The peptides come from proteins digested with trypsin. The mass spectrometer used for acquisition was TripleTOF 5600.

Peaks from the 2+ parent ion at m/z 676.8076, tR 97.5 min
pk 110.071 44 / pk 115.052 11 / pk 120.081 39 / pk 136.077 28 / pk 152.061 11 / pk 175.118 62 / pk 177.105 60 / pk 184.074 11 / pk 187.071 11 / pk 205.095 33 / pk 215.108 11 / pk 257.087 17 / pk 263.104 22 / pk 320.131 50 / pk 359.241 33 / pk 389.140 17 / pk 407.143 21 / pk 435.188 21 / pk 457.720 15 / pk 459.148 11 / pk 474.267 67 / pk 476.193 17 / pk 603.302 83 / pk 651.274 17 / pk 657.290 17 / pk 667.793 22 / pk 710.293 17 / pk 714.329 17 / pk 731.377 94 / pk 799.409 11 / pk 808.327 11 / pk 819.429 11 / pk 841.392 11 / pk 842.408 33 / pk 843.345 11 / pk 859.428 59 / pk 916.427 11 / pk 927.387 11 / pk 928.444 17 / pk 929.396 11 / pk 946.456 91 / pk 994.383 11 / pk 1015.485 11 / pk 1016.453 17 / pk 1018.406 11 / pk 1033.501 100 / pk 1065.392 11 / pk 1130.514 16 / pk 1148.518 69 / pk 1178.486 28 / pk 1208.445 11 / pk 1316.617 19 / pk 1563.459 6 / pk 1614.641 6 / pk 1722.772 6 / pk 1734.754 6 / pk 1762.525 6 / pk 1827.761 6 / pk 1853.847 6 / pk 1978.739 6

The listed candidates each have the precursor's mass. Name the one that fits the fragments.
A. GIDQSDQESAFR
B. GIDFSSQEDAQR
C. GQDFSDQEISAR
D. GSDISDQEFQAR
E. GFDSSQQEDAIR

E (GFDSSQQEDAIR). Compare the matched b and y ions: 2 for A, 2 for B, 2 for C, 2 for D and 13 for E.

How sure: 99%
Identified fragments: 120.081 is imm F | 175.118 is y1 | 177.105 is a2 | 187.071 is int. DA | 205.095 is b2 | 263.104 is int. FD | 359.241 is y3 | 389.140 is b4-H2O | 474.267 is y4 | 603.302 is y5 | 667.793 is precursor-H2O(2+) | 714.329 is y6-NH3 | 731.377 is y6 | 842.408 is y7-NH3 | 859.428 is y7 | 928.444 is y8-H2O | 946.456 is y8 | 994.383 is b9 | 1015.485 is y9-H2O | 1016.453 is y9-NH3 | 1033.501 is y9 | 1065.392 is b10 | 1130.514 is y10-H2O | 1148.518 is y10 | 1178.486 is b11